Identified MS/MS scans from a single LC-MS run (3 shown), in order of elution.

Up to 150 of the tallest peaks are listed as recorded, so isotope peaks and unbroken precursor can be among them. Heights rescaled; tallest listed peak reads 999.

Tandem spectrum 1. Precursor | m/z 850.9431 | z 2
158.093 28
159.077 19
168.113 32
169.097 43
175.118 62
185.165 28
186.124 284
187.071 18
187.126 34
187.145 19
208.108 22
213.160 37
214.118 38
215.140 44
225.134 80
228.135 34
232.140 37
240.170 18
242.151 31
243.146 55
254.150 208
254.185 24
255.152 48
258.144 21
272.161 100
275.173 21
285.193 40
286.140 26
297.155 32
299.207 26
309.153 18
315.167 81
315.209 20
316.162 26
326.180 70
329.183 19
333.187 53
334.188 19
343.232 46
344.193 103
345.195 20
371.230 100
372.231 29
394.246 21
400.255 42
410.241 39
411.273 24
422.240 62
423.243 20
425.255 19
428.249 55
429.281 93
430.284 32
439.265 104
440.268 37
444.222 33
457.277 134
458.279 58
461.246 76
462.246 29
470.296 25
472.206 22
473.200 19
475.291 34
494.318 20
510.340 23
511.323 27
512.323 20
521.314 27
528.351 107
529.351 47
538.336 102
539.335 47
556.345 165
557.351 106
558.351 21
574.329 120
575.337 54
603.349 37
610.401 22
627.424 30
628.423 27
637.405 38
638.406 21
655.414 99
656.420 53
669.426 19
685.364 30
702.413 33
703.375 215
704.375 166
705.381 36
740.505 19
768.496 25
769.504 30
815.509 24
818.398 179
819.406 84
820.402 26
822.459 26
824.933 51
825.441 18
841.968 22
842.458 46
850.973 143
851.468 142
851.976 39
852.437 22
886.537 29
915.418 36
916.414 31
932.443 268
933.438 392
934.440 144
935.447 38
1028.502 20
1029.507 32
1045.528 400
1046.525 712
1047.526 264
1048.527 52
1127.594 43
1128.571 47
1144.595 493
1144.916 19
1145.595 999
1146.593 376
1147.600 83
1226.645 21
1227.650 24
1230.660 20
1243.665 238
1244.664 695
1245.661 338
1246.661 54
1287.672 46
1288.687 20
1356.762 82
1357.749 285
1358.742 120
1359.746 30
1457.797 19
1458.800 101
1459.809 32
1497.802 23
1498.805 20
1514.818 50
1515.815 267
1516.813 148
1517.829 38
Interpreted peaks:
  159.077 a2
  187.071 b2
  258.144 a3
  275.173 y2
  286.140 b3
  371.230 y3-17
  372.231 y3-17 isotope
  457.277 y4-18
  458.279 y4-18 isotope
  475.291 y4
  603.349 y5
  702.413 y6
  815.509 y7
  886.537 y8
  1230.660 y11
  1287.672 y12
  1288.687 y12 isotope
  1497.802 y14-17
  1498.805 y14-17 isotope
  1514.818 y14
Putative peptide: ADVQGSQEALVQSLQK (0.90)
Organism: Cupriavidus metallidurans | Observed mass: 1699.872 Da
Another precursor seems to contribute: GKGTLVVLNDEIQTGR (2+), giving y1 175.118, b2 186.124, y2 232.140, b3 243.146, y3 333.187, b4 344.193, y4 461.246, b6 556.345, y5 574.329, b7 655.414, y6 703.375, b8 768.496, y7 818.398, y8 932.443, y9 1045.528, y10 1144.595, y11 1243.665, y13 1457.797

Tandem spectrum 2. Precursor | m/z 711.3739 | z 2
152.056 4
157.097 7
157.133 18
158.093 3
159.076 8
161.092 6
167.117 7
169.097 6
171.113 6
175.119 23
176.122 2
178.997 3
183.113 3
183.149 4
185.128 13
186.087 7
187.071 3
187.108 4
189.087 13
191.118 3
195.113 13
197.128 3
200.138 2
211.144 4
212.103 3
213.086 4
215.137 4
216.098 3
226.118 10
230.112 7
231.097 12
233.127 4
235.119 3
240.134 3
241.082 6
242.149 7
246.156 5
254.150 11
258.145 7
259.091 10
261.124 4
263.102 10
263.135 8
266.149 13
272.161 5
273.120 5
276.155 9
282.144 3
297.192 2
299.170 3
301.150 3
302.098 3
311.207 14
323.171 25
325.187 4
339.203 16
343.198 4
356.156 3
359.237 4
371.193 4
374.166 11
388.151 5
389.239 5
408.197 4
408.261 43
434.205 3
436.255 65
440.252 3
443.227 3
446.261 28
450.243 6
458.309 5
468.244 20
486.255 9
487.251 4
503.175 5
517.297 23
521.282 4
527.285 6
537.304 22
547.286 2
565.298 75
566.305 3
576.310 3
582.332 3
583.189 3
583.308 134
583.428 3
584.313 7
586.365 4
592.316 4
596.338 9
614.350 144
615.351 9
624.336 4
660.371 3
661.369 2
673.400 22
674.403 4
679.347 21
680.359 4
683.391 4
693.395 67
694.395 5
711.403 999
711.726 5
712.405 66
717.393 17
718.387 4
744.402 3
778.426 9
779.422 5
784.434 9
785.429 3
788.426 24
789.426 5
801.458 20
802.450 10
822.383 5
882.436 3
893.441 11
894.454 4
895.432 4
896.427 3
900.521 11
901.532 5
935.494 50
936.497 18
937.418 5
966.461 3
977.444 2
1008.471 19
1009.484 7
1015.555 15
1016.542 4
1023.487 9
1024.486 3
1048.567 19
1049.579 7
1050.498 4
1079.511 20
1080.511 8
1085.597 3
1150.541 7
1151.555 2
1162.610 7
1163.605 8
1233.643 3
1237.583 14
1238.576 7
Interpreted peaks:
  158.093 y1-17
  161.092 a2
  175.119 y1
  176.122 y1 isotope
  189.087 b2
  356.156 b4-18
  374.166 b4
  468.244 y9^2+
  487.251 b5
  660.371 y6
  717.393 y7
  788.426 y8
  789.426 y8 isotope
  935.494 y9
  936.497 y9 isotope
  1048.567 y10
  1049.579 y10 isotope
  1233.643 y12
Putative peptide: TSGQIFAGGSEVLR (0.90)
Organism: Cupriavidus metallidurans | Observed mass: 1420.733 Da

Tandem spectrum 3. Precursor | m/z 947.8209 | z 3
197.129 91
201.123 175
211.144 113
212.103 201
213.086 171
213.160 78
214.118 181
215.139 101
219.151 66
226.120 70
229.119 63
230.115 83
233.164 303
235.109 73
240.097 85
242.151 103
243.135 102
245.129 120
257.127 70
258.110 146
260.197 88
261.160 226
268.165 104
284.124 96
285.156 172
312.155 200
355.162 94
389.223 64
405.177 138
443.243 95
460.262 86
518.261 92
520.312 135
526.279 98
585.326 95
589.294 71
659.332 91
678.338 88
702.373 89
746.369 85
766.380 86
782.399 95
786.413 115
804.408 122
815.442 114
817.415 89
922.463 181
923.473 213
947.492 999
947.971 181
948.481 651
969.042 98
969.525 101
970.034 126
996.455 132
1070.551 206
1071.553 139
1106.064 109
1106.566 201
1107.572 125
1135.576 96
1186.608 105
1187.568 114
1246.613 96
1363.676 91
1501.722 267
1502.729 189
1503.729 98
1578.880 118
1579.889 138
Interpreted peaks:
  233.164 a2
  261.160 b2
  443.243 y4-17
  518.261 b4
  702.373 b6
  817.415 y7
  1070.551 b19^2+
  1106.064 y20^2+
  1106.566 y20^2+ isotope
  1501.722 y13
  1502.729 y13 isotope
  1503.729 y13 2nd isotope
Putative peptide: LFEQIAFVAAIHPQGLC[Carbamidomethyl]EDLEALEK (0.90)
Organism: Cupriavidus metallidurans | Observed mass: 2840.441 Da

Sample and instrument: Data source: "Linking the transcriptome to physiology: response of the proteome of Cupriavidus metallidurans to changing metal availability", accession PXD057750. The sample was obtained from Cupriavidus metallidurans CH34. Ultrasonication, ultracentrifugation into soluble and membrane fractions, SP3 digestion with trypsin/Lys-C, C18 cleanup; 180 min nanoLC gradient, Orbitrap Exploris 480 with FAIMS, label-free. Sample conditions: medium: Tris-buffered mineral salt medium with sodium gluconate. Protease used: trypsin. Spectra from Orbitrap Exploris 480, fragmentation method HCD.